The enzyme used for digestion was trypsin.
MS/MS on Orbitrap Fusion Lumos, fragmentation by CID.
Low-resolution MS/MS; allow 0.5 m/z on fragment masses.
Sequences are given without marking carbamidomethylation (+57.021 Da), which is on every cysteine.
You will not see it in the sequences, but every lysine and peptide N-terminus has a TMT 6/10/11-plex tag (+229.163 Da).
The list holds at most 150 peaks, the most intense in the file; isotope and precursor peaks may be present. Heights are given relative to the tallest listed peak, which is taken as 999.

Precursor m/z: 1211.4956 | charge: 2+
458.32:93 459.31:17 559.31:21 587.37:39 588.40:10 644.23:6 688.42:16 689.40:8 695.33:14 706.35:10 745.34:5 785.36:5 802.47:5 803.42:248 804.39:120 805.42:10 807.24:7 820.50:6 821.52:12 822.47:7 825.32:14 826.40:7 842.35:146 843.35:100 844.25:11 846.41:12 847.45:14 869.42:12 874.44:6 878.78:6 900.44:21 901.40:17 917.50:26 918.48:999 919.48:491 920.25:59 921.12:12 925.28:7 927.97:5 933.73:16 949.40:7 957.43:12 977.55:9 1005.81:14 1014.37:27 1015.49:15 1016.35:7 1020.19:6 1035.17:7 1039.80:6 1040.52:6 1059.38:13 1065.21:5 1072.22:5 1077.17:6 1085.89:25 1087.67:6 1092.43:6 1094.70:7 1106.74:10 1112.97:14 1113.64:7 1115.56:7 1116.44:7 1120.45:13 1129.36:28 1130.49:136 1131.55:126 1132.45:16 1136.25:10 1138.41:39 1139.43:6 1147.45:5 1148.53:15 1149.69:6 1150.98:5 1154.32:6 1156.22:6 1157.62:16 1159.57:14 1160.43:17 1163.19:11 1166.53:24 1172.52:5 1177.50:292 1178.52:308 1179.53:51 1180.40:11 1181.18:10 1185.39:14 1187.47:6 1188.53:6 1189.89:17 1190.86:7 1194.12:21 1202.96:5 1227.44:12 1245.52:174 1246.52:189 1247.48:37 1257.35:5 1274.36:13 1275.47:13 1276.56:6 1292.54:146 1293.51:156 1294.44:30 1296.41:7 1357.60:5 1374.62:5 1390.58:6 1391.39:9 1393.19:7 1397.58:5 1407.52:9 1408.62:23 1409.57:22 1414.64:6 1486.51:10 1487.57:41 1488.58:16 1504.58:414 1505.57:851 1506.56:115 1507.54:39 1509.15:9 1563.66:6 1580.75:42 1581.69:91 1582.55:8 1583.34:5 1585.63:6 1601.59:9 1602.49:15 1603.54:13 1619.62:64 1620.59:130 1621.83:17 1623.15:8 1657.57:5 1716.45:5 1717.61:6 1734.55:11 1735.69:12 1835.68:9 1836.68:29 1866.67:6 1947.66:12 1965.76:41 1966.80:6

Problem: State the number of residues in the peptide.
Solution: Number of residues: 19.

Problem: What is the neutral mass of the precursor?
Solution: 2420.977 Da, where the mass equals 2 times (m/z − 1.00728).

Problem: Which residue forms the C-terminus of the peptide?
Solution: Phenylalanine (F)

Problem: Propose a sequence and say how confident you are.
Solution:
  LDETDDPDDYGDRESGCSF - 0.99

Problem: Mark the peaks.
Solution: 458.32 (b_2), 459.31 (b_2 isotope), 559.31 (a_3), 587.37 (b_3), 588.40 (b_3 isotope), 803.42 (b_5), 804.39 (b_5 isotope), 842.35 (y_7), 843.35 (y_7 isotope), 900.44 (b_6-18), 918.48 (b_6), 919.48 (b_6 isotope), 1014.37 (y_9), 1130.49 (b_8), 1177.50 (y_10), 1245.52 (b_9), 1292.54 (y_11), 1408.62 (b_10), 1409.57 (b_10 isotope), 1487.57 (y_13-17), 1488.58 (y_13-17 isotope), 1504.58 (y_13), 1580.75 (b_12), 1619.62 (y_14)

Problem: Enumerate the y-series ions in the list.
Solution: y7, y9, y10, y11, y13 and y14.

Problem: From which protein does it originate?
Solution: Calpain-1 catalytic subunit (CAPN1, P07384), residues 401 to 419.

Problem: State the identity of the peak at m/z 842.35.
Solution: The annotation at m/z 842.35 is y_7, which stands for the last 7 residues (RESGCSF), charge 1+.